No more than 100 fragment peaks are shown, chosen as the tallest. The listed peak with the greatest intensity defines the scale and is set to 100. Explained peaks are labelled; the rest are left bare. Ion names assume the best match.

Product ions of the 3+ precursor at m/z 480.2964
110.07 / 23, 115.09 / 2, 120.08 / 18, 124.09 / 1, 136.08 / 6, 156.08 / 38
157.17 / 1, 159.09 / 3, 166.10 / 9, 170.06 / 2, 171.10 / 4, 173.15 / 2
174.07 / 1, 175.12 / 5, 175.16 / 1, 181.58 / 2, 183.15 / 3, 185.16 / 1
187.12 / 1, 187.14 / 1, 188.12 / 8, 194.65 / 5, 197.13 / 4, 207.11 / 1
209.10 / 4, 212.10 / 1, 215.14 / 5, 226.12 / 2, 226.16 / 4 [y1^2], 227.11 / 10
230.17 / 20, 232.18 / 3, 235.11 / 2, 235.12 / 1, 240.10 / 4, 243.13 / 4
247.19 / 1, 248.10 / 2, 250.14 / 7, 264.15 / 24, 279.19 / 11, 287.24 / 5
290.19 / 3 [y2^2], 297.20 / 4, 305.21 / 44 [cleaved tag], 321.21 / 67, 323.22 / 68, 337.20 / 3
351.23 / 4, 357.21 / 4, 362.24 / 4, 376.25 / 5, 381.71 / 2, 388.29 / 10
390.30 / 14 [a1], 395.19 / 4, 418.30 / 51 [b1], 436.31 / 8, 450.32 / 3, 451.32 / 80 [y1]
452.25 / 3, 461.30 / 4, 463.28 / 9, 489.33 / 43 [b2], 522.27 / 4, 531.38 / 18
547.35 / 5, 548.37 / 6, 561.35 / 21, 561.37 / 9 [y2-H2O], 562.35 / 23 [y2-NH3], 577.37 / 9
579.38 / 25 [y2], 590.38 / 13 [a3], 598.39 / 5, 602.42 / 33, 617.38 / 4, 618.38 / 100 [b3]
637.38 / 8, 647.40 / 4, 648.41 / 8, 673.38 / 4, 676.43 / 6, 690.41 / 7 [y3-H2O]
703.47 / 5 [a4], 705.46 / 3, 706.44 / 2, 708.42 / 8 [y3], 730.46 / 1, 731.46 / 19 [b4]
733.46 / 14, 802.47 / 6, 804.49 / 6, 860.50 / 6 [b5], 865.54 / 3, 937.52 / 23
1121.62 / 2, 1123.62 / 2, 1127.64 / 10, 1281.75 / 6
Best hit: [TMTpro]-LAELEQK[TMTpro]
Reliability: 0.98
Mods: a TMTpro tag on the N-terminus and a TMTpro tag on K7; Formula: C52[13C]14H113N11[15N]4O19; Calculated monoisotopic mass: 1437.8688 Da; Mass error: -1.0 ppm; Explained intensity: 41%; Measured neutral mass: 1437.867 Da

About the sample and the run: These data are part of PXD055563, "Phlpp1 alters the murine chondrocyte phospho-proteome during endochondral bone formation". This one is from Mus musculus. The sample: material: chondrocytes; extract: total protein (unenriched); fraction: 04. Digested with trypsin. MS/MS acquired on Orbitrap Fusion Lumos.